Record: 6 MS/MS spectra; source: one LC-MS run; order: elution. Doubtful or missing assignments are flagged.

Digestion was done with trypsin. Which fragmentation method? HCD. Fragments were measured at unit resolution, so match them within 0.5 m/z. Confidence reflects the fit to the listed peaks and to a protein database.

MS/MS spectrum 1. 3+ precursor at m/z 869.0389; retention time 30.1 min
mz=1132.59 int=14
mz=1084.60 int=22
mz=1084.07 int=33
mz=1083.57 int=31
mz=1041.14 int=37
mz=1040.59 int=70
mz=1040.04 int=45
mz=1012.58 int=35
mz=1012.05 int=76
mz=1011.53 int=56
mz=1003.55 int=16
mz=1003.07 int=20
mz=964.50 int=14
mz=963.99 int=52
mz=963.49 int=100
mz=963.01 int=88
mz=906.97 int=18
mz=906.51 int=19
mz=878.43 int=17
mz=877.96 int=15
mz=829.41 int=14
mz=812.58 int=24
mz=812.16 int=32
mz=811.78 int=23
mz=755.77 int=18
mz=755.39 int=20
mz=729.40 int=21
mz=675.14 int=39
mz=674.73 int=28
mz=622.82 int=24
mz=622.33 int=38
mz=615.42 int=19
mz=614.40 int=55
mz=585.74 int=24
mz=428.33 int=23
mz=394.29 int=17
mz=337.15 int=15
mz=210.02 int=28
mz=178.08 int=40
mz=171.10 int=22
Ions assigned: y4 = 428.33 | y6 = 614.40 | y7 = 729.40 | y12++ = 622.33 | y16++ = 829.41 | y17++ = 877.96 | y17+++ = 585.74 | y18++ = 906.51 | y19++ = 963.01 | y20++ = 1011.53 | y20+++ = 674.73 | y21++ = 1040.04 | y22++ = 1083.57 | y23+++ = 755.39 | y25+++ = 811.78 | y6 iso1 = 615.42
Assignment: GDP[Oxidation]GPSGPP[Oxidation]GPP[Oxidation]GEDGERGDDGEVGPR (confidence 35%)

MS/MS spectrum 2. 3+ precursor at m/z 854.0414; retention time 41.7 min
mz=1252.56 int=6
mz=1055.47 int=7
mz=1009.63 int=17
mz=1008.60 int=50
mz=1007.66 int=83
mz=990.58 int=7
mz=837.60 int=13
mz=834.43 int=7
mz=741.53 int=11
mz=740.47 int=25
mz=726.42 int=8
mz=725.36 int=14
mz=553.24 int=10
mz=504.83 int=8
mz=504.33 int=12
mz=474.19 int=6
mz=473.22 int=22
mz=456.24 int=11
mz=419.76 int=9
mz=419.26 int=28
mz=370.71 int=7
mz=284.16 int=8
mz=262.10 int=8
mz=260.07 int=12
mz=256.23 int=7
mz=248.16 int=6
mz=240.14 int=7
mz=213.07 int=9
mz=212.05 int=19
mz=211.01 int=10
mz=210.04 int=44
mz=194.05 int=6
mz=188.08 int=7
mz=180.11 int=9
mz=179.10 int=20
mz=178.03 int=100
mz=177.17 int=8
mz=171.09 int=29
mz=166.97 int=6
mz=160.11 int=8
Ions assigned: y4 = 473.22 | y7 = 740.47 | y7++ = 370.71 | y8 = 837.60 | y8++ = 419.26 | y10 = 1007.66 | y10++ = 504.33 | b5 = 553.24 | b7 = 725.36 | b10 = 1055.47 | y4-NH3 = 456.24 | y10-NH3 = 990.58 | y4 iso1 = 474.19 | b7 iso1 = 726.42 | y7 iso1 = 741.53 | y10 iso1 = 1008.60
Assignment: GDNHEGDP[Oxidation]GC[Carbamidomethyl]AGSP[Oxidation]GLP[Oxidation]GPPGLP[Oxidation]GQR (confidence 35%)

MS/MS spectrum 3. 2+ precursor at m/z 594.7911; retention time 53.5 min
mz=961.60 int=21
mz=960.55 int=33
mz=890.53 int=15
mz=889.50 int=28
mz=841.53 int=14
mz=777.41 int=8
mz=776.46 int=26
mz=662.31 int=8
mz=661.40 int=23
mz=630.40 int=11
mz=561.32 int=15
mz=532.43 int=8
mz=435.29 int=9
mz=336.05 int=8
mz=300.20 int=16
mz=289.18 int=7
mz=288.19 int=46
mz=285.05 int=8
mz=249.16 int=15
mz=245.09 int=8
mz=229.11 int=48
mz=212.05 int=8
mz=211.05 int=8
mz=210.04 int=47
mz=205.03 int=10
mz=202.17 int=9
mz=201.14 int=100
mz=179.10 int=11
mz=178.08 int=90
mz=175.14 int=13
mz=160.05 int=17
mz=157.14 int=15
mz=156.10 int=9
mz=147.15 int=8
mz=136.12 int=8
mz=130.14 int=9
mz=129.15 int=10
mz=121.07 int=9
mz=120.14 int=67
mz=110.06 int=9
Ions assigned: y1 = 175.14 | y2 = 288.19 | y4 = 532.43 | y5 = 661.40 | y6 = 776.46 | y7 = 889.50 | y8 = 960.55 | b2 = 229.11 | b3 = 300.20 | y1-H2O = 157.14 | a2 = 201.14 | y5 iso1 = 662.31 | y6 iso1 = 777.41 | y7 iso1 = 890.53 | y8 iso1 = 961.60
Assignment: DIALDEEDLR (confidence 99%)
Precursor mass error: +0.5 ppm; Share of listed intensity explained: 49%; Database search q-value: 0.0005

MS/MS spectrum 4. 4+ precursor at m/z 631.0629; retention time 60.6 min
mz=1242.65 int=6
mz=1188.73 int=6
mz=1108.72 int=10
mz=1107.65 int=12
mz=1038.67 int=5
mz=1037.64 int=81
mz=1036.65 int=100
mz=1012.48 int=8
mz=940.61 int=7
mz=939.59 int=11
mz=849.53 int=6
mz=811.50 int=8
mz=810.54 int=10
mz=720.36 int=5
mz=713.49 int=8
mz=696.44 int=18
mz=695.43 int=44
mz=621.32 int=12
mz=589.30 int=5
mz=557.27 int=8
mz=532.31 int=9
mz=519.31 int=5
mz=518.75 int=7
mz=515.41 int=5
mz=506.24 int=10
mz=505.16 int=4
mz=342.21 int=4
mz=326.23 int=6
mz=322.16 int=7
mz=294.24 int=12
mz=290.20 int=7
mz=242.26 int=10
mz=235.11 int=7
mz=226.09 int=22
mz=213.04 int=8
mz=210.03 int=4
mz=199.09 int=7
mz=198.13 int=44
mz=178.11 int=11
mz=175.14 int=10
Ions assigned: y1 = 175.14 | y2 = 290.20 | y4 = 506.24 | y5 = 621.32 | y6 = 720.36 | y7 = 849.53 | y8 = 1012.48 | y10 = 1242.65 | b6 = 713.49 | b6-H2O = 695.43 | b19-H2O++ = 1107.65 | a2 = 242.26
Assignment: [Carbamidomethyl]-VLKEDALPDLKTEYEVDSEDR (confidence 65%)

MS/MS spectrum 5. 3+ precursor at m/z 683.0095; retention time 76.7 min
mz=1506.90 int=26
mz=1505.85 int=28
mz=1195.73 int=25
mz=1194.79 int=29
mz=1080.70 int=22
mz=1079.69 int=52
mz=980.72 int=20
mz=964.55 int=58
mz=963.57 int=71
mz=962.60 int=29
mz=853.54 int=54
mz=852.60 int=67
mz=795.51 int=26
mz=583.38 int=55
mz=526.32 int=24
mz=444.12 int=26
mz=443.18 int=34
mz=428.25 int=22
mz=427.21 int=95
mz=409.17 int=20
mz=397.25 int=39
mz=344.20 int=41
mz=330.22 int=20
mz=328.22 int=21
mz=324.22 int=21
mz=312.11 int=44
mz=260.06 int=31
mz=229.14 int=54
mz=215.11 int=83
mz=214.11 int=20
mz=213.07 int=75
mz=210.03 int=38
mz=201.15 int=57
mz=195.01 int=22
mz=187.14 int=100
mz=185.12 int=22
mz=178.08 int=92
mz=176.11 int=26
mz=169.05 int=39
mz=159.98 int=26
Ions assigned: y2 = 260.06 | y3 = 397.25 | y4 = 583.38 | y6 = 795.51 | y7 = 852.60 | y8 = 980.72 | y9 = 1079.69 | y10 = 1194.79 | y13 = 1505.85 | b2 = 215.11 | b3 = 328.22 | b4 = 443.18 | y8-H2O = 962.60 | a2 = 187.14 | y9 iso1 = 1080.70 | y13 iso1 = 1506.90
Assignment: VDIDVPDVDVQGPDWHLK (confidence 90%)
Precursor mass error: +0.4 ppm; Share of listed intensity explained: 40%

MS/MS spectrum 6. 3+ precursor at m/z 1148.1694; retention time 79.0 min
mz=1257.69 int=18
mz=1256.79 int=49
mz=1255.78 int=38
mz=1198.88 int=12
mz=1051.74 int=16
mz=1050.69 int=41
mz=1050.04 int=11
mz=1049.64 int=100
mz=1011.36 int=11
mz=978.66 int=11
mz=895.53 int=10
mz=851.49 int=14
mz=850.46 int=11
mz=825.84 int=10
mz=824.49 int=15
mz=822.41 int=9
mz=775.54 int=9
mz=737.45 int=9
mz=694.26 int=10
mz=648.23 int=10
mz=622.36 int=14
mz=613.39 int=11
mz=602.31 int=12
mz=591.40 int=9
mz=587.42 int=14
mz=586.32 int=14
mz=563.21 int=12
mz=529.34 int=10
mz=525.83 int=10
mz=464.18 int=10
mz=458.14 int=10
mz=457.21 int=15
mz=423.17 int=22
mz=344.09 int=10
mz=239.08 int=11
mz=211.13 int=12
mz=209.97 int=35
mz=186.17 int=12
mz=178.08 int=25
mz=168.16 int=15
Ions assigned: y7 = 737.45 | y8 = 824.49 | y9 = 895.53 | y11 = 1049.64 | b3 = 423.17 | a5 = 622.36
Assignment: FC[Carbamidomethyl]DVQDETYDLLYQQC[Carbamidomethyl]DAQPGASGSGVYVR via the M+1 peak (confidence 35%); else FC[Carbamidomethyl]DVQ[Deamidated]DETYDLLYQQC[Carbamidomethyl]DAQPGASGSGVYVR (confidence 15%); else FC[Carbamidomethyl]DVQDETYDLLYQ[Deamidated]QC[Carbamidomethyl]DAQPGASGSGVYVR (confidence 5%)